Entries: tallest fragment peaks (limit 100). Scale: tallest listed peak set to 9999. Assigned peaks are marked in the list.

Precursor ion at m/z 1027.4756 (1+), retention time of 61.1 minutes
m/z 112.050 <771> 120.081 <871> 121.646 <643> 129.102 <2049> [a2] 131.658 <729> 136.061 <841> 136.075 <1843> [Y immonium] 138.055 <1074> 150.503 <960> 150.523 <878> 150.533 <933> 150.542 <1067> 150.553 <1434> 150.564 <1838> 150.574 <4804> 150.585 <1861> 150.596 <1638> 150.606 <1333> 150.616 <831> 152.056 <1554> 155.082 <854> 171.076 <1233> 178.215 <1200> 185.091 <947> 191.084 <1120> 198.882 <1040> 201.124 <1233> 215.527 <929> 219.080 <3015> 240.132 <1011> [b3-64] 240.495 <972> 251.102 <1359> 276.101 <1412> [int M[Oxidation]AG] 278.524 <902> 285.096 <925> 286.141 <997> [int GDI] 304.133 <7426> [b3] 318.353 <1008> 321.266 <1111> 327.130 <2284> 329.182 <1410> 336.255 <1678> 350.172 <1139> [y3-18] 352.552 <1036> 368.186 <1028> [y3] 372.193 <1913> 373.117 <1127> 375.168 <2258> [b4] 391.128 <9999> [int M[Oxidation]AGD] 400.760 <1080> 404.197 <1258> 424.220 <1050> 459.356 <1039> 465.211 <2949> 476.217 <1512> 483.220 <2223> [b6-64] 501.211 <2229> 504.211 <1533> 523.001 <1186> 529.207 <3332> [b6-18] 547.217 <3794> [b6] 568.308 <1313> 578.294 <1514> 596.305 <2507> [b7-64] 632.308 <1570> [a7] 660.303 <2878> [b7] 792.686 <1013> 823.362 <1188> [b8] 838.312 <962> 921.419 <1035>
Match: GVM[Oxidation]AGDIYSV
P(correct): 0.99
Modified residues: oxidation on M3 | Calculated mass: 1026.4692 Da | Backbone bonds with an ion: 5 of 9 | Source protein: Perilipin-2 (PLIN2, Q99541) | Location: 347-356 | Organism: Homo sapiens | Neutral mass: 1026.468 Da

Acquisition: Organism: Homo sapiens. Experimental condition: extract: HLA-I bound peptides (immunoprecipitation). Data were acquired on peptides that had not been treated with a protease. Fragmentation by HCD; spectra measured on Orbitrap Fusion Lumos.